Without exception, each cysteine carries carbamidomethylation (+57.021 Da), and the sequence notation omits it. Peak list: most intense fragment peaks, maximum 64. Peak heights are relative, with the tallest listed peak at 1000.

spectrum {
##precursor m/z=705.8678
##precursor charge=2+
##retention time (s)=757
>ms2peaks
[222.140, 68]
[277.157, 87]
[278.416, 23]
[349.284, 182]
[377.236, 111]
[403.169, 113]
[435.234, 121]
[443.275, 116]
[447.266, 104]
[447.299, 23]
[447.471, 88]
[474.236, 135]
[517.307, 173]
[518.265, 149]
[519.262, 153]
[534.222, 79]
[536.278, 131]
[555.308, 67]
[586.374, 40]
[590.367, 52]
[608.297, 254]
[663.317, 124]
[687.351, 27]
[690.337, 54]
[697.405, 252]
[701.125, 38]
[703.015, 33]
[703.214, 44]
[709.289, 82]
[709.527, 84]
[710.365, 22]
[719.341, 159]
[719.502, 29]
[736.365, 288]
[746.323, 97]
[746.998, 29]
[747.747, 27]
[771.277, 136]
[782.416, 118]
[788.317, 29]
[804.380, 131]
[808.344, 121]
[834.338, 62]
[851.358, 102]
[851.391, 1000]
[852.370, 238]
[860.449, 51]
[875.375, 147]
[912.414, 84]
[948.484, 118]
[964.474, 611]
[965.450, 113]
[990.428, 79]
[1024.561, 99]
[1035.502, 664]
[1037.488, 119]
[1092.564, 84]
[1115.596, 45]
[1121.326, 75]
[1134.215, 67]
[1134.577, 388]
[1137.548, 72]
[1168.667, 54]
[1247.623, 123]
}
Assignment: YIVALDQGTTSSR (confident)
PTMs: none | Elemental formula: C60H99N17O22 | Calculated mass: 1409.7151 Da | Matched intensity: 45% | Bond coverage: 7 of 12 | Neutral mass: 1409.721 Da | Order taken from the database: Y1-I2, T9-R13
Interpreted peaks: y6 (608.297), y7 (736.365), y8 (851.391), y9 (964.474), y10 (1035.502), y10²⁺ (518.265), y11 (1134.577), b2 (277.157), b4 (447.266), b8 (860.449), y7-NH3 (719.341), y9-NH3²⁺ (474.236)

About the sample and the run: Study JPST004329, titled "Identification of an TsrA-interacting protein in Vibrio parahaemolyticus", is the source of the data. Recorded for this sample: organism: Vibrio parahaemolyticus; strain: RIMD2210633. enzyme=trypsin.